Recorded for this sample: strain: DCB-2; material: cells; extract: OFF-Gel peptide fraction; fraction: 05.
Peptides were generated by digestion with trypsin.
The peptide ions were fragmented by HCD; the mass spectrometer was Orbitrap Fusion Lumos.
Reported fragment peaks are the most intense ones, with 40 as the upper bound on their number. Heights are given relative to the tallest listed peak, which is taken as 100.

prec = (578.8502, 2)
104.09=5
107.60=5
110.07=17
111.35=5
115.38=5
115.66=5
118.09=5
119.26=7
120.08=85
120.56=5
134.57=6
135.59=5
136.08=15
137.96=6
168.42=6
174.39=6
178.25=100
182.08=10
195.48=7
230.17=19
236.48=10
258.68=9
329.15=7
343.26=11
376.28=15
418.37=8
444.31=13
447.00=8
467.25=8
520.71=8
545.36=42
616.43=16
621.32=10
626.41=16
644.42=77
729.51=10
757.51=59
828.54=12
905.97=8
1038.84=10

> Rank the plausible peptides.
[+229.1629]-LTTVLAFY
Estimated probability: 99%
Runners-up: -

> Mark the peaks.
immonium F 120.08
immonium Y 136.08
y1 182.08
cleaved tag 230.17
y2 329.15
b1 343.26
b2 444.31
b3 545.36
a4 616.43
b4-H2O 626.41
b4 644.42
a5 729.51
b5 757.51
b6 828.54

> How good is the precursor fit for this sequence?
Since the calculated m/z is 578.8444, the error works out to +10.0 ppm.

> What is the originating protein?
Acetaldehyde dehydrogenase (Acetylating) (Dhaf_4892, B8G0F0), residues 343 to 350.

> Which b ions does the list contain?
b1, b2, b3, b4, b5 and b6.